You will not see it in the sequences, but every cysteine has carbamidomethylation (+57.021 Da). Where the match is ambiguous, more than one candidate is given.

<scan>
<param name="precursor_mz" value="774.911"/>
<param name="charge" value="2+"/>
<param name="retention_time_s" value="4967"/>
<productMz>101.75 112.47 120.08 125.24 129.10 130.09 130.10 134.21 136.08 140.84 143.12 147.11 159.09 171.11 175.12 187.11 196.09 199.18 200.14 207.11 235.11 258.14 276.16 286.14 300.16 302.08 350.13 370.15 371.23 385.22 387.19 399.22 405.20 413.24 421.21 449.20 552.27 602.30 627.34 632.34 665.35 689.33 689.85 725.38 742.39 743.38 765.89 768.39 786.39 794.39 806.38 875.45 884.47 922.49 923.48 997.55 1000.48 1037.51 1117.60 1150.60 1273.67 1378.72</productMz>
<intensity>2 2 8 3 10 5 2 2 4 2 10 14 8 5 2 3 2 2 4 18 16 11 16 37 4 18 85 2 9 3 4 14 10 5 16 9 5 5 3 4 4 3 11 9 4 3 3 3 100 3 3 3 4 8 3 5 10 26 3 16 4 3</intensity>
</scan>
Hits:
* VADLLDKEIFEEK, very strong
Mods: none; Chemical formula: C70H113N15O24; Explained intensity: 44%; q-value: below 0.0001; Precursor neutral mass: 1547.807 Da; Order taken from the database: none
Explained peaks: 120.08 = imm. F, 129.10 = y1-H2O, 130.09 = y1-NH3, 143.12 = a2, 147.11 = y1, 171.11 = b2, 258.14 = a3, 276.16 = y2, 286.14 = b3, 300.16 = int. ADL, 371.23 = a4, 387.19 = y3-H2O, 399.22 = b4, 405.20 = y3, 413.24 = int. ADLL, 552.27 = y4, 627.34 = b6, 632.34 = y10(2+), 665.35 = y5, 689.85 = y11(2+), 725.38 = y12(2+), 765.89 = parent-H2O(2+), 794.39 = y6, 884.47 = b8, 922.49 = y7, 997.55 = b9, 1037.51 = y8, 1150.60 = y9, 1273.67 = b11, 1378.72 = y11

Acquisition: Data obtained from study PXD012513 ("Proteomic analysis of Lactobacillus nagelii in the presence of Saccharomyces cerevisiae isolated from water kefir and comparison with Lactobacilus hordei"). Sample details: organism: Liquorilactobacillus hordei; strain: TMW 1.1822; material: whole culture cells; treatment: none (single culture); time: 10 hour; medium: water kefir medium. Enzyme used for proteolysis: trypsin. MS/MS on Q Exactive HF, fragmentation by HCD.